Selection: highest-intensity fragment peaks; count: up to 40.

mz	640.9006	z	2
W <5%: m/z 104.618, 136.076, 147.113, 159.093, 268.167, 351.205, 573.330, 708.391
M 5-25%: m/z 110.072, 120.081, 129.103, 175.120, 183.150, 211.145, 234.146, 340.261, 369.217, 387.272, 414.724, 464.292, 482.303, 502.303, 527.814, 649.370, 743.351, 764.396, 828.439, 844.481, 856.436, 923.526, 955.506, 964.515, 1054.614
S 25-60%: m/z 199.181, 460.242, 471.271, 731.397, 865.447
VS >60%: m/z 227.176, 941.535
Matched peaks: 147.113: y(1) +K; 234.146: y(2) +S; 460.242: y(4) +PE; 573.330: y(5) +I; 731.397: y(7) +GT; 844.481: y(8) +L; 941.535: y(9) +P; 471.271: y(9)++; 1054.614: y(10) +I; 527.814: y(10)++; 227.176: b(2) +LL; 340.261: b(3) +I; 129.103: y(1)-H2O; 923.526: y(9)-H2O; 199.181: a(2); 183.150: internal IP-CO; 211.145: internal IP; 268.167: internal PLG; 369.217: internal PLGT; 482.303: internal PLGTI
Sequences that fit:
  LLIPLGTIPESK | 99%
Bonds covered: 8 of 11 | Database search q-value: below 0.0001

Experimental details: The study covers Nitratidesulfovibrio vulgaris str. Hildenborough and Methanococcus maripaludis S2. Sample conditions: material: whole cells; medium: CCMA medium, anaerobic, 37 °C; time: stationary phase. Proteolysis was carried out with trypsin. MS instrument: Orbitrap Exploris 480 | fragmentation: HCD.